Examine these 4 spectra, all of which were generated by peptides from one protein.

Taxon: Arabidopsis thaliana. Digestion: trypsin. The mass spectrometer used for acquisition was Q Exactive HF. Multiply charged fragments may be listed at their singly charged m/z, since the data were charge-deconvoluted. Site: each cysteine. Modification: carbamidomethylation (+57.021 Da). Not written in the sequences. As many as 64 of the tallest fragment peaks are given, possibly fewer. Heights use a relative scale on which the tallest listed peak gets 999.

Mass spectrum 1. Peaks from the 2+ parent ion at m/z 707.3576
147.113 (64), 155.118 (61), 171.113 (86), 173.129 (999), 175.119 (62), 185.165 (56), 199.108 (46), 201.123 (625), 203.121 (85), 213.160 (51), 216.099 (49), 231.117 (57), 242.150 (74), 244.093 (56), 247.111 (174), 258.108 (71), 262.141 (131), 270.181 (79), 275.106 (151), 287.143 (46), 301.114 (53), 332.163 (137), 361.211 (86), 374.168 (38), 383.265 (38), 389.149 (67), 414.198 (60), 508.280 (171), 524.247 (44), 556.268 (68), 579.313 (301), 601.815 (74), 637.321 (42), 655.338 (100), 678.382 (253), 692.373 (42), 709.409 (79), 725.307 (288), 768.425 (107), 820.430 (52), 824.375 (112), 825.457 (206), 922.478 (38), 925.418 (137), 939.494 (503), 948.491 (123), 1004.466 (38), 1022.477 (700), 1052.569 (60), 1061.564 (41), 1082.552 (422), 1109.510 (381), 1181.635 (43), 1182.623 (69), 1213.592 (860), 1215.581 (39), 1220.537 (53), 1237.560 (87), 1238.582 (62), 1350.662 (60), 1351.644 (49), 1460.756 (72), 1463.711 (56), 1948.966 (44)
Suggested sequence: TVME[Methyl]NFVAFVDK [high, 90%]
What each peak is: 147.113 [y1+], 262.141 [y2+], 361.211 [y3+], 508.280 [y4+], 579.313 [y5+], 678.382 [y6+], 825.457 [y7+], 939.494 [y8+], 1082.552 [y9+], 1213.592 [y10+], 201.123 [b2+], 332.163 [b3+], 173.129 [a2+], 171.113 [int(VA)], 203.121 [int(VM-CO)], 231.117 [int(VM)], 247.111 [int(ME[Methyl]-CO)], 258.108 [int(E[Methyl]N)], 275.106 [int(ME[Methyl])], 389.149 [int(ME[Methyl]N)]

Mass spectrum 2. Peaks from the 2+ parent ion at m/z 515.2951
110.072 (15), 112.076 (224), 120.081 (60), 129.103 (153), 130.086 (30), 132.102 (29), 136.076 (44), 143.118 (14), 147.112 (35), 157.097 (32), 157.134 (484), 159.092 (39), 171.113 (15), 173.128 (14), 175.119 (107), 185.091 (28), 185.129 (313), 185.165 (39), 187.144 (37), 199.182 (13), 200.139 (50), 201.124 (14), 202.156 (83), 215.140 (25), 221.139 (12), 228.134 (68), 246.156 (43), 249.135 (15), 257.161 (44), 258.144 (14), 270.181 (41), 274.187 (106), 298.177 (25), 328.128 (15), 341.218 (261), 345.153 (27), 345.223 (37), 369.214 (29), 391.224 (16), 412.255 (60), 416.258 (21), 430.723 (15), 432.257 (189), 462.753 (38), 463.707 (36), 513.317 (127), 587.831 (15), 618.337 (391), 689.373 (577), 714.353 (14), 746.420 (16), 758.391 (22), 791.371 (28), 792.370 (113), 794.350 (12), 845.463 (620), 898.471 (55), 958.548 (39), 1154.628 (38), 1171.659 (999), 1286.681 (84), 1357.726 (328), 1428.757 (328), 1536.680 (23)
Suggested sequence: ALK[Formyl]AWSVAR [high, 90%]
What each peak is: 175.119 [y1+], 246.156 [y2+], 345.223 [y3+], 432.257 [y4+], 618.337 [y5+], 689.373 [y6+], 845.463 [y7+], 958.548 [y8+], 185.129 [b2+], 341.218 [b3+], 412.255 [b4+], 157.134 [a2+], 143.118 [int(VA-CO)], 171.113 [int(VA)], 200.139 [int(K[Formyl]A-CO)], 228.134 [int(K[Formyl]A)], 258.144 [int(SVA)], 270.181 [int(LK[Formyl])], 345.153 [int(AWS)], 159.092 [imm W]

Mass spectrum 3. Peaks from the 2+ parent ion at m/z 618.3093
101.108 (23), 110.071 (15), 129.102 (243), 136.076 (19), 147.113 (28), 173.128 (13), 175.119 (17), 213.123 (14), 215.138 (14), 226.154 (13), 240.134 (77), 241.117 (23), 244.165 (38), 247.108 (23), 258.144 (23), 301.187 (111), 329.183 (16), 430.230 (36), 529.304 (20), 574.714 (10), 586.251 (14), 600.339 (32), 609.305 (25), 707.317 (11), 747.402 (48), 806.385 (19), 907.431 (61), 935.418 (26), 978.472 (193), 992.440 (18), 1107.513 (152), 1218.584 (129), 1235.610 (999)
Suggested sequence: KEACFAVEGPK [very high, 99%]
What each peak is: 147.113 [y1+], 244.165 [y2+], 301.187 [y3+], 430.230 [y4+], 529.304 [y5+], 600.339 [y6+], 747.402 [y7+], 907.431 [y8+], 978.472 [y9+], 1107.513 [y10+], 258.144 [b2+], 329.183 [b3+], 707.317 [b6+], 806.385 [b7+], 935.418 [b8+], 992.440 [b9+], 129.102 [y1-H2O+], 226.154 [y2-H2O+], 240.134 [b2-H2O+], 241.117 [b2-NH3+], 101.108 [a1+], 609.305 [parent-H2O++], 1235.610 [parent+]

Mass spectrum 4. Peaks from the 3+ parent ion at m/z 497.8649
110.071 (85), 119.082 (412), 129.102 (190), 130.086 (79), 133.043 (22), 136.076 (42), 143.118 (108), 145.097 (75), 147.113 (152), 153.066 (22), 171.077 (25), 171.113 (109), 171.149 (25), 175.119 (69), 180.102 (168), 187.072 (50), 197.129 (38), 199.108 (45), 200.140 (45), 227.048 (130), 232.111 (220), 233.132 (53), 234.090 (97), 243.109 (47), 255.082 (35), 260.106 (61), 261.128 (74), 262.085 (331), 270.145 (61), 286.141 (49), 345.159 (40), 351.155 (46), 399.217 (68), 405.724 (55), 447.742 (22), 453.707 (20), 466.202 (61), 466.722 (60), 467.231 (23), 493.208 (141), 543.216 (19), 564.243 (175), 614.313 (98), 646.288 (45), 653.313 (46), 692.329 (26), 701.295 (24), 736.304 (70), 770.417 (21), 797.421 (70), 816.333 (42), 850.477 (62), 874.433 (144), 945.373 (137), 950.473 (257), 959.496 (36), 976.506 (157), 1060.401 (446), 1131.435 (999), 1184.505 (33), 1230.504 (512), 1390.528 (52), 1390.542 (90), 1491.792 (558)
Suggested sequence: TCVADES[Formyl]HAGCEK [high, 90%]
What each peak is: 147.113 [y1+], 493.208 [y4+], 564.243 [y5+], 701.295 [y6+], 351.155 [y6++], 816.333 [y7+], 945.373 [y8+], 1060.401 [y9+], 1131.435 [y10+], 1230.504 [y11+], 1390.542 [y12+], 262.085 [b2+], 129.102 [y1-H2O+], 130.086 [y1-NH3+], 234.090 [a2+], 143.118 [int(VA-CO)], 171.113 [int(VA)], 187.072 [int(AD)], 232.111 [int(CV-CO)], 260.106 [int(CV)], 286.141 [int(VAD)], 110.071 [imm H], 133.043 [imm C(cam)]

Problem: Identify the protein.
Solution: Albumin (ALB, P02769, Bos taurus).

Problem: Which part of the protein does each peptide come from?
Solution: TCVADESHAGCEK (76-88), ALKAWSVAR (233-241), TVMENFVAFVDK (569-580), KEACFAVEGPK (587-597).

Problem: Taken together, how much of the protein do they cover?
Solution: Sequence coverage is 7% (45 of 607 residues).